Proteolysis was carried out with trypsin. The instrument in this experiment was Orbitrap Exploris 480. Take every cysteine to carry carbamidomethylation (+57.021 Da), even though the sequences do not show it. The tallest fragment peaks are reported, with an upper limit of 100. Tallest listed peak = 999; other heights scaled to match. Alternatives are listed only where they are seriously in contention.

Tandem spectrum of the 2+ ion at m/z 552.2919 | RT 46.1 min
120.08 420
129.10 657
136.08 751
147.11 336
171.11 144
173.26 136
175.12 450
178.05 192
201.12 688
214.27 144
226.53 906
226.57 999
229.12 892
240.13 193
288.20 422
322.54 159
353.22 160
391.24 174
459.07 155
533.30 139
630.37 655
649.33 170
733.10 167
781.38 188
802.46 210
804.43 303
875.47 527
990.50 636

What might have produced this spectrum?
IDASSPAALMK [0.99]

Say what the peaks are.
147.11 (y1 +K), 391.24 (y3 +LM), 533.30 (y5 +AA), 630.37 (y6 +P), 804.43 (y8 +SS), 875.47 (y9 +A), 990.50 (y10 +D), 229.12 (b2 +ID), 129.10 (y1-H2O), 201.12 (a2), 240.13 (int PAA), 353.22 (int PAAL)

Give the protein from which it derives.
DIS3-like exonuclease 2 (FOMPIDRAFT_49092, S8G070, Fomitopsis schrenkii), residues 817 to 827.

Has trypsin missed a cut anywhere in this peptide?
Zero.

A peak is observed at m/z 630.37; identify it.
m/z 630.37 is due to y6, that is, the last 6 residues (PAALMK), charge 1+.

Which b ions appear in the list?
b2.